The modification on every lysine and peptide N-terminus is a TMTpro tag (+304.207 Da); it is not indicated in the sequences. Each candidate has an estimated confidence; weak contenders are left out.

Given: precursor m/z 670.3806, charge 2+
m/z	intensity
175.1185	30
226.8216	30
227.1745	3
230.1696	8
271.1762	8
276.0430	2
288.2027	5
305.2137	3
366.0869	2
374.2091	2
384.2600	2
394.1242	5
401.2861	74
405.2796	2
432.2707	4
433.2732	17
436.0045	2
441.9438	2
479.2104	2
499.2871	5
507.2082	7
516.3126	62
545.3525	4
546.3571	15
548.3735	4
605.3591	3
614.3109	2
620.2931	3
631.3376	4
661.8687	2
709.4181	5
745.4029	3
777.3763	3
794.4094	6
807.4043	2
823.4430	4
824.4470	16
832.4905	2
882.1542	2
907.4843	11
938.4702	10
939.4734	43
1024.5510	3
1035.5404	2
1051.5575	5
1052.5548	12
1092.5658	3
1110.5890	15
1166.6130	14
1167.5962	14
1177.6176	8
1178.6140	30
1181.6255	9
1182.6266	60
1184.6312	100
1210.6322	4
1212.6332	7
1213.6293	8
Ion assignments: 175.1185 (y1), 288.2027 (y2), 401.2861 (y3), 516.3126 (y4), 631.3376 (y5), 794.4094 (y6), 907.4843 (y7), 433.2732 (b1), 546.3571 (b2), 709.4181 (b3), 824.4470 (b4), 939.4734 (b5), 1052.5548 (b6), 271.1762 (y2-NH3), 384.2600 (y3-NH3), 499.2871 (y4-NH3), 614.3109 (y5-NH3), 777.3763 (y6-NH3), 1035.5404 (b6-NH3), 405.2796 (a1), 661.8687 (precursor-NH3(2+)), 227.1745 (internal LL), 394.1242 (internal YDD), 507.2082 (internal LYDD), 305.2137 (intact tag)
Putative peptide: QLYDDLLR
Conf.: 99%
Elemental formula: C54[13C]7H99N13[15N]2O18
Precursor error: -0.1 ppm
Intensity explained: 49%
Bond coverage: 7 of 7
Residues the ladder does not order: none

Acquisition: Protease for the digest: trypsin. Measurements were performed with Orbitrap Fusion Lumos as the instrument.